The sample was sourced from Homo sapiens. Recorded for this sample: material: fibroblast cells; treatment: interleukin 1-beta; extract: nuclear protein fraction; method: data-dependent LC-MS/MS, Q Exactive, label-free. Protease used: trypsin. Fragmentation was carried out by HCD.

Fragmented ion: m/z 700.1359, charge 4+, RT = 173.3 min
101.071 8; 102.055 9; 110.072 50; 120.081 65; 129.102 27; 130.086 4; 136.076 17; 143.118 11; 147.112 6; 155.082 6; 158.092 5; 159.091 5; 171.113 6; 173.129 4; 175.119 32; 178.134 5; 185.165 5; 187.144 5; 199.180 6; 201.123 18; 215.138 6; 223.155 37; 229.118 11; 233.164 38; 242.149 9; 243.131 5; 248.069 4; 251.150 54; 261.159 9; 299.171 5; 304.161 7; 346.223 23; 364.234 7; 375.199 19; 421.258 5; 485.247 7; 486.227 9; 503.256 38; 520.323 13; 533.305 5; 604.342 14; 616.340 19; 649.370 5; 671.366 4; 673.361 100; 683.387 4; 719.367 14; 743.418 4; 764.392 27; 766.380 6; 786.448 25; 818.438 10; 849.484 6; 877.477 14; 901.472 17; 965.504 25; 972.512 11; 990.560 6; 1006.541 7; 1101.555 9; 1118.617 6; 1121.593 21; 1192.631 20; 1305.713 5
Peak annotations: 101.071 (immonium Q); 102.055 (immonium E); 110.072 (immonium H); 143.118 (int. LG-CO); 158.092 (y1-NH3); 171.113 (int. LG); 175.119 (y1); 187.144 (int. TL-CO); 201.123 (int. VE-CO); 215.138 (int. TL); 223.155 (a2); 229.118 (int. VE); 242.149 (int. LQ); 251.150 (b2); 299.171 (int. GIQ); 304.161 (y2); 346.223 (b3-H2O); 364.234 (b3); 375.199 (y3); 421.258 (b4); 485.247 (y4-H2O); 486.227 (y4-NH3); 503.256 (y4); 520.323 (b5); 533.305 (b14+++); 616.340 (y5); 649.370 (b6); 671.366 (b18+++); 673.361 (y6); 683.387 (b12-H2O++); 764.392 (b7); 786.448 (y7); 849.484 (a8); 877.477 (b8); 901.472 (y8); 972.512 (y9); 990.560 (b9); 1006.541 (b18++); 1101.555 (y10); 1118.617 (b10)
Candidate: HLLGVEDLLQKHTLVEADIGIQAER
Confidence in the match: 99%
PTMs: none | Formula: C123H205N35O39 | Calculated monoisotopic mass: 2796.5134 Da | Intensity explained: 67% | Bonds covered: 20 of 24 | Order not shown by the fragments: H1-L2, K11-L14